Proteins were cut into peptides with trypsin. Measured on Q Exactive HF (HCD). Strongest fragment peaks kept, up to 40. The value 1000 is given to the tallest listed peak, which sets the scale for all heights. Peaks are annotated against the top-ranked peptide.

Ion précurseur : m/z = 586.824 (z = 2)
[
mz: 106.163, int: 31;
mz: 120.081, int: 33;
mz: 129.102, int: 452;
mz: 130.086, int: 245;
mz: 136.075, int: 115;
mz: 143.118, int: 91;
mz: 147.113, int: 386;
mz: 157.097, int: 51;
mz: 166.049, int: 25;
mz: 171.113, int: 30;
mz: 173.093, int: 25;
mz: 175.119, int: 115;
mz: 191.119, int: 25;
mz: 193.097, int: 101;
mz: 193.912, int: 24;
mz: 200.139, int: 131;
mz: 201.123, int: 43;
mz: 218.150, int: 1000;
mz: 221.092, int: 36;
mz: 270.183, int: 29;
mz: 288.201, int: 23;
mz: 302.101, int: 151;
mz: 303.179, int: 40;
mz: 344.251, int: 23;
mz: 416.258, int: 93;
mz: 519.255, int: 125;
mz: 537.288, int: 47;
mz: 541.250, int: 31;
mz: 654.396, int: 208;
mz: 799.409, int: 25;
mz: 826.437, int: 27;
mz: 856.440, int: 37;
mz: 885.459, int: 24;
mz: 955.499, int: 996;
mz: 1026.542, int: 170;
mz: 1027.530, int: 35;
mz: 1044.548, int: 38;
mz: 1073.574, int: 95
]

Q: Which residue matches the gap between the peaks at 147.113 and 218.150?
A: gap=71.037; residue=alanine (A); residue mass=71.037

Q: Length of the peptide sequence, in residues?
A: 10 residues.

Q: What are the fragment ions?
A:
129.102	a2
130.086	y1-NH3
143.118	int. GI-CO
147.113	y1
157.097	b2
171.113	int. GI
200.139	y2-H2O
201.123	y2-NH3
218.150	y2
270.183	b3
519.255	y4
537.288	y9++
654.396	b6
885.459	y7-H2O
955.499	b8
1026.542	b9
1073.574	y9

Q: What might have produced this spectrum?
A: {"VGIIRDWDAK": "99%"}

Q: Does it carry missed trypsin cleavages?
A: Uncut after R5; total 1.

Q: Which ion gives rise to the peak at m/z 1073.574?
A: m/z 1073.574 is assigned as y9, that is, the last 9 residues (GIIRDWDAK), charge 1+.

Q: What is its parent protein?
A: Small ribosomal subunit protein uS3 (rpsC, A0A3Q8CXY8, Liquorilactobacillus hordei), residues 12 to 21.